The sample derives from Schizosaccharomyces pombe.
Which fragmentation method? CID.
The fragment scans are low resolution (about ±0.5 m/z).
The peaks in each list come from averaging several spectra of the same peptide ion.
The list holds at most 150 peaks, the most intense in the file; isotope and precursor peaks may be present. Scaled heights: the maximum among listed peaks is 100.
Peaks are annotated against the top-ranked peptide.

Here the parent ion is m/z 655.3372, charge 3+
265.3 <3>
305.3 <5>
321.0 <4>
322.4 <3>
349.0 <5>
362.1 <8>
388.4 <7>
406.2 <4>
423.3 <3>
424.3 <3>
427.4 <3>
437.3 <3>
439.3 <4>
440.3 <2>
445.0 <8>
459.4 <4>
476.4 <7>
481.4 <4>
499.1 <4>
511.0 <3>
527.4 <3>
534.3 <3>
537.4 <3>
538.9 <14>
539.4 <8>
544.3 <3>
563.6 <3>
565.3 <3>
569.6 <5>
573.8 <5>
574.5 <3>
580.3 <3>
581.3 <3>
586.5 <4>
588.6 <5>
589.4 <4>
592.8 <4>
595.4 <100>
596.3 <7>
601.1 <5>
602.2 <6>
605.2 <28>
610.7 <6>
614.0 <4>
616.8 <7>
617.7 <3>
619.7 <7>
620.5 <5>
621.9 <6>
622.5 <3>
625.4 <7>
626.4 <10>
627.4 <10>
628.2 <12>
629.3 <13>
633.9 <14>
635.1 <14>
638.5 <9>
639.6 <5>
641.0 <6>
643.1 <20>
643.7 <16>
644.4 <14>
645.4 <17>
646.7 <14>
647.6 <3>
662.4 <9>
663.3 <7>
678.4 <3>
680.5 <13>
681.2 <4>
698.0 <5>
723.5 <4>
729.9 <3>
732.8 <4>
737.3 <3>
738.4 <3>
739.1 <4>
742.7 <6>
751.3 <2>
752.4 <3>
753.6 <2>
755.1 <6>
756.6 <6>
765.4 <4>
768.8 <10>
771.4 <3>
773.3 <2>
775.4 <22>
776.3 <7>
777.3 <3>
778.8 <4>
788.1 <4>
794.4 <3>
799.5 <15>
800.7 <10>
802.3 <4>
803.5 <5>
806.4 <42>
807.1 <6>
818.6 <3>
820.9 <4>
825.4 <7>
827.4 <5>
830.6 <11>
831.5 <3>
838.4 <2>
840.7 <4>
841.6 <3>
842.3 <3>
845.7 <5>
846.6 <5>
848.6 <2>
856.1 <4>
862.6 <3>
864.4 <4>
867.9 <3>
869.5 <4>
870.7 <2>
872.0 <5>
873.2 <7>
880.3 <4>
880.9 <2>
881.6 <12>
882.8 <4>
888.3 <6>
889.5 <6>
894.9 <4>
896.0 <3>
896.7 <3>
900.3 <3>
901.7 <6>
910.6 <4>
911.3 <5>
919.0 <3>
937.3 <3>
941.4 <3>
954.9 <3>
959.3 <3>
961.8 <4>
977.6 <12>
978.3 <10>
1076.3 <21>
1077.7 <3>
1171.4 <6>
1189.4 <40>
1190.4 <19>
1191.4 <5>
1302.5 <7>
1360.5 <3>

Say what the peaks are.
349.0 is b4, 362.1 is y4, 445.0 is y9^2+, 538.9 is b11^2+, 595.4 is b12^2+, 605.2 is y6, 662.4 is y7, 680.5 is b14^2+, 751.3 is b8, 775.4 is y8, 776.3 is y8 iso1, 799.5 is y16-H2O^2+, 830.6 is b17^2+, 864.4 is b9, 977.6 is b10, 1076.3 is b11, 1189.4 is b12, 1190.4 is b12 iso1

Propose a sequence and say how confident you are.
SGGFSDAEIIVLLGENGTGK
Est. probability: 99%
Not ruled out: nothing close

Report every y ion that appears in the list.
y4, y6, y7, y8 and y9.

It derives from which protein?
Translation initiation factor rli1 (rli1, O60102), residues 369 to 388.

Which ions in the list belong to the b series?
b4, b8, b9, b10, b11, b12, b14 and b17.